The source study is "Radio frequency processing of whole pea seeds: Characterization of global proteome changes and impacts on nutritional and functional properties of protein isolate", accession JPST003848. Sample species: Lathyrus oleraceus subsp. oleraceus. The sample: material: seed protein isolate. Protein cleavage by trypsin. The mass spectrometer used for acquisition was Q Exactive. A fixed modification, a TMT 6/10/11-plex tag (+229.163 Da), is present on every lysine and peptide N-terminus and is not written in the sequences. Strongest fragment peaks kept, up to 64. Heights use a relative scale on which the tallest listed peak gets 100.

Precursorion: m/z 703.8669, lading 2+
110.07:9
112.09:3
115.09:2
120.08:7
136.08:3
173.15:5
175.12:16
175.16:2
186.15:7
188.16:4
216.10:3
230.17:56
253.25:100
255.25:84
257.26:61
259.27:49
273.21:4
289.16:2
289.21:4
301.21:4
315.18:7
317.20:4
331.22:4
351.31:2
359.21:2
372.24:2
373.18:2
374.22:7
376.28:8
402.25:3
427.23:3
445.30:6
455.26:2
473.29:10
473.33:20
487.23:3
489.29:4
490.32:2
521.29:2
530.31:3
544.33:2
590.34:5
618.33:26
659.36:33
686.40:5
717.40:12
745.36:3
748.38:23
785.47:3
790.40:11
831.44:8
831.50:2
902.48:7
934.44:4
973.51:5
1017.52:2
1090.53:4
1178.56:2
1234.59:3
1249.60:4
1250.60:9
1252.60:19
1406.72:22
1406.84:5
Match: SGVADMLNTGGR
Probability: 0.99
Modified residues: only the fixed ones
Calculated monoisotopic mass: 1405.7187 Da
Mass error: +0.4 ppm
Intensity explained: 29%
Protein match: Cytosol aminopeptidase domain-containing protein (KIW84_040262, A0A9D4X719)
Location: 508-519
Protein's organism: Pisum sativum
Residues the ladder does not order: L7-N8
Ion assignments:
Imm-R-NH3	112.09
y_1	175.12
tag ion	230.17
y_3	289.16
a_1	289.21
b_1	317.20
y_4-NH3	373.18
b_2	374.22
a_3	445.30
b_3	473.29
y_5-NH3	487.23
b_4	544.33
b_5	659.36
y_7	748.38
b_6	790.40
y_9	934.44
b_8	1017.52
y_11	1090.53
precursor	1406.72